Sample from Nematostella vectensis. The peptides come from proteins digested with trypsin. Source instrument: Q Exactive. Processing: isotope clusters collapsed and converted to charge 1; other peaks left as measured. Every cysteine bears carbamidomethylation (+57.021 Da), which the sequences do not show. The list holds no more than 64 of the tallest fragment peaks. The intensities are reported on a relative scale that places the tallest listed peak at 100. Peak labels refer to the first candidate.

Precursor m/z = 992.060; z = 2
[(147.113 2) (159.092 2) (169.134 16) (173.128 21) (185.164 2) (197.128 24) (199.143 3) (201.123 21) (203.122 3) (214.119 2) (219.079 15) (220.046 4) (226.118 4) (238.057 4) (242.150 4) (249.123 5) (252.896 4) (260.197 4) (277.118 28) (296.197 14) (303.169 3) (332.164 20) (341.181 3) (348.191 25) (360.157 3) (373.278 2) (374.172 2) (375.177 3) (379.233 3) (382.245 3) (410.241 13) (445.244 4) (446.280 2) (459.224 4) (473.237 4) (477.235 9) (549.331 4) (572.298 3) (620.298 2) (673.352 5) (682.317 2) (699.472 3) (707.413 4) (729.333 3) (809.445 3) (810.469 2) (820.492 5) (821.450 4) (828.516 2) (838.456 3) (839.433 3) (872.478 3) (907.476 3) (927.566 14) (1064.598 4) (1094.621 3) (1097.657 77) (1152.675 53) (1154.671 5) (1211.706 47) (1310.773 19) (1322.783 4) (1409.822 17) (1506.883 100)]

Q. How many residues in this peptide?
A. A total of 18 residues.

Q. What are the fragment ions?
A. 147.113 y1 +K; 260.197 y2 +L; 373.278 y3 +L; 699.472 y6 +VNL; 828.516 y7 +E; 1097.657 y10 +PTA; 549.331 y10(2+); 1211.706 y11 +N; 1310.773 y12 +V; 1409.822 y13 +V; 1506.883 y14 +P; 201.123 b2 +SI; 348.191 b3 +F; 477.235 b4 +E; 673.352 b6 +PV; 459.224 b4-H2O; 173.128 a2; 169.134 int. PV-CO; 197.128 int. PV; 199.143 int. VV; 214.119 int. VN; 249.123 int. FE-CO; 277.118 int. FE; 296.197 int. PVV; 374.172 int. FEP; 410.241 int. PVVN; 473.237 int. FEPV

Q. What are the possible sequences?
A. SIFEPVVNPTAEVNLLLK (99%)

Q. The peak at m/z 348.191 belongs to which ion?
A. m/z: 348.191 | Ion: b3 | Description: the first 3 residues (SIF), charge 1+

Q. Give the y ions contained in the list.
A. y1, y2, y3, y6, y7, y10, y11, y12, y13 and y14.